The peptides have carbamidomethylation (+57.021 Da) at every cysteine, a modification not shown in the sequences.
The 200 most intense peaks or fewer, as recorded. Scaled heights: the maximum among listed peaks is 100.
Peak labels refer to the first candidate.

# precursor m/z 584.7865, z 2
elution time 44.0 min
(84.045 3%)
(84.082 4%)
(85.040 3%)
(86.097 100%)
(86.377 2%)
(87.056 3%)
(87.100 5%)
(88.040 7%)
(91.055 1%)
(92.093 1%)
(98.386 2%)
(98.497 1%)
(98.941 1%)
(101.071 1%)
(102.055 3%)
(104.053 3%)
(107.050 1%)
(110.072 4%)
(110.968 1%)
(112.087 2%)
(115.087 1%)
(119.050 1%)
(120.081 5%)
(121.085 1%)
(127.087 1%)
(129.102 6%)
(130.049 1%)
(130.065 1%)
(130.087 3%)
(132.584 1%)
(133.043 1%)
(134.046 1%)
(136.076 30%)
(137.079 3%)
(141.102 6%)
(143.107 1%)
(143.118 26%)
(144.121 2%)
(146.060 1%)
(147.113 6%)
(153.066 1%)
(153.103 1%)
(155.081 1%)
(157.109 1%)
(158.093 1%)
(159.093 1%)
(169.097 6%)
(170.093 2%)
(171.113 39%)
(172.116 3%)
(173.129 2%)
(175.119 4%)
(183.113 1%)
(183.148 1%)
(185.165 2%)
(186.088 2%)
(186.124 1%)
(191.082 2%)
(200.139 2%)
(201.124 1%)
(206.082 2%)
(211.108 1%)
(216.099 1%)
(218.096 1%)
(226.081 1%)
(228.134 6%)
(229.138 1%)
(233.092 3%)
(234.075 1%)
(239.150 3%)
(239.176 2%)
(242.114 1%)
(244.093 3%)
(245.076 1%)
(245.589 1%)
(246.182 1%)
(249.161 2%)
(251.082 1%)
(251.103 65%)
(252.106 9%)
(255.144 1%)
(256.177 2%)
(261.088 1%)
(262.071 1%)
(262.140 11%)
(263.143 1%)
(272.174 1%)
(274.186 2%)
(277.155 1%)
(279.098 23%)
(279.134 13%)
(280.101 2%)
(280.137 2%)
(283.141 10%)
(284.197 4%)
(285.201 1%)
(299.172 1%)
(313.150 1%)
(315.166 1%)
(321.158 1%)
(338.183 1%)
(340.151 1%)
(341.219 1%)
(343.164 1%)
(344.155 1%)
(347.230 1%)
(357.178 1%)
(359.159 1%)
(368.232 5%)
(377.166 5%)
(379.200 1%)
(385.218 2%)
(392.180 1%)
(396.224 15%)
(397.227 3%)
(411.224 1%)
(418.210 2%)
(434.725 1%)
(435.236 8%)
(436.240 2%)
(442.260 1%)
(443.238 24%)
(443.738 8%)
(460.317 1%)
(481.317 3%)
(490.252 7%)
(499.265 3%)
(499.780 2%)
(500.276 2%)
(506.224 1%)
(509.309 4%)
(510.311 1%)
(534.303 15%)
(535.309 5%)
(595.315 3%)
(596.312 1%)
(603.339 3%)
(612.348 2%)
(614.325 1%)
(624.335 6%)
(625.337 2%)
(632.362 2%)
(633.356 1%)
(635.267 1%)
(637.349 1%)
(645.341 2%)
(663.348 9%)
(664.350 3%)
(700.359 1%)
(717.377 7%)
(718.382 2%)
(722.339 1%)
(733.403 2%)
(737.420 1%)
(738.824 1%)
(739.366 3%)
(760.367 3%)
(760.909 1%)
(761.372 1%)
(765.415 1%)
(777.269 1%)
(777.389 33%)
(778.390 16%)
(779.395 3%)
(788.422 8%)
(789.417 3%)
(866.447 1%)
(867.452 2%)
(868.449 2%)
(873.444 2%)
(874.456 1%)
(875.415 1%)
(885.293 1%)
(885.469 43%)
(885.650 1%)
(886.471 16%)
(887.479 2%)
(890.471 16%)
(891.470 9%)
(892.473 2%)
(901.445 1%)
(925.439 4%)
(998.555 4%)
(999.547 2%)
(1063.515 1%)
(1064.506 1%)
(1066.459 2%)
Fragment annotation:
- 279.134: y2 +PY
- 435.236: y3 +R
- 534.303: y4 +V
- 663.348: y5 +E
- 777.389: y6 +N
- 890.471: y7 +L
- 279.098: b2 +DY
- 392.180: b3 +L
- 506.224: b4 +N
- 635.267: b5 +E
- 418.210: y3-NH3
- 645.341: y5-H2O
- 760.367: y6-NH3
- 873.444: y7-NH3
- 261.088: b2-H2O
- 88.040: a1
- 251.103: a2
- 200.139: int(LN-CO)
- 216.099: int(NE-CO)
- 226.081: int(NE-H2O)
- 228.134: int(LN)
- 244.093: int(NE)
- 249.161: int(YL-CO)
- 256.177: int(VR)
- 277.155: int(YL)
- 343.164: int(NEV)
- 357.178: int(LNE)
- 385.218: int(EVR)
- 499.265: int(NEVR)
- 84.045: immonium E-H2O
- 86.097: immonium L/I
- 87.056: immonium N
- 102.055: immonium E
- 112.087: immonium R-NH3
- 136.076: immonium Y
- 87.100: immonium L/I 13C
- 137.079: immonium Y 13C
- 229.138: int(LN) 13C
- 252.106: a2 13C
- 280.101: b2 13C
- 280.137: y2 13C
- 436.240: y3 13C
- 535.309: y4 13C
- 664.350: y5 13C
- 761.372: y6-NH3 13C
- 778.390: y6 13C
- 779.395: y6 13C2
- 891.470: y7 13C
- 892.473: y7 13C2
Ranked matches: {"DYLNEVRPY": "confident, 99%"}
Chemical formula: C53H77N13O17
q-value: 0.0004
Precursor neutral mass: 1167.558 Da
Peptide ends: one end was not made by the enzyme
Stretches of unproven order: D1-Y2, P8-Y9

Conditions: Enzymatic digestion was performed using trypsin. Fragmented by HCD.